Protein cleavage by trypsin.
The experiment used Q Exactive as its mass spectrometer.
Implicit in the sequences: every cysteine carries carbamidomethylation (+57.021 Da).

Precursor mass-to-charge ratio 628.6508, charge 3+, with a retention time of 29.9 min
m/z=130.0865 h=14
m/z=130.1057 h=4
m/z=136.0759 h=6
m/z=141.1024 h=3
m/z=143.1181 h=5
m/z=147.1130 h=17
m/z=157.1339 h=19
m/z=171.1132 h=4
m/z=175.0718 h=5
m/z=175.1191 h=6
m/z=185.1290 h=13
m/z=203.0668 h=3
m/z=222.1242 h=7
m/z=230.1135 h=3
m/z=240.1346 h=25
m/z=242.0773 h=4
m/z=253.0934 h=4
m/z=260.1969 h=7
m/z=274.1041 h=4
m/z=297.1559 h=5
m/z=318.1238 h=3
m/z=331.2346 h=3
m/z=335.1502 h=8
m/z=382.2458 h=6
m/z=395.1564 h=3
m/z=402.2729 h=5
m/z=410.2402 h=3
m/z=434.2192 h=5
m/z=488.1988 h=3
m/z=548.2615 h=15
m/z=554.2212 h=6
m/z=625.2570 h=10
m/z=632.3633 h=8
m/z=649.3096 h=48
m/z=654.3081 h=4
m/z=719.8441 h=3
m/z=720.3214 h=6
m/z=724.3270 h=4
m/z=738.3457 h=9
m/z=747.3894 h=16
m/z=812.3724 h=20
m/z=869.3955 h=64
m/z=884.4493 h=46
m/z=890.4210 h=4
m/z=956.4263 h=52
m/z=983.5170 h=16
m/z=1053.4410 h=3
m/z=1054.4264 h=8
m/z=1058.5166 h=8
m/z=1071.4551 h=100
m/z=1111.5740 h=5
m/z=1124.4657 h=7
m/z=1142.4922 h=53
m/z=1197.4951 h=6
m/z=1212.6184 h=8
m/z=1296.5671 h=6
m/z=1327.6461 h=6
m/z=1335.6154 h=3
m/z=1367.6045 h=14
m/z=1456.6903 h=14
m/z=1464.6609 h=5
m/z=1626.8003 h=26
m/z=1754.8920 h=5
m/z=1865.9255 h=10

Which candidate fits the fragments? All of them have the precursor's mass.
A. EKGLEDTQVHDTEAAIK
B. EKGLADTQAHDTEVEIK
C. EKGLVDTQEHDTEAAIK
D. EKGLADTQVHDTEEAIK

Answer: A

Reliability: confident
Fragment ions: 130.0865 (y1-NH3), 147.1130 (y1), 240.1346 (b2-H2O), 260.1969 (y2), 297.1559 (b3-H2O), 331.2346 (y3), 402.2729 (y4), 410.2402 (b4-H2O), 434.2192 (y8-NH3(2+)), 632.3633 (y6), 654.3081 (b6-H2O), 719.8441 (y13-H2O(2+)), 747.3894 (y7), 884.4493 (y8), 983.5170 (y9), 1111.5740 (y10), 1212.6184 (y11), 1327.6461 (y12), 1335.6154 (b12-H2O), 1456.6903 (y13), 1464.6609 (b13-H2O), 1626.8003 (y15), 1754.8920 (y16)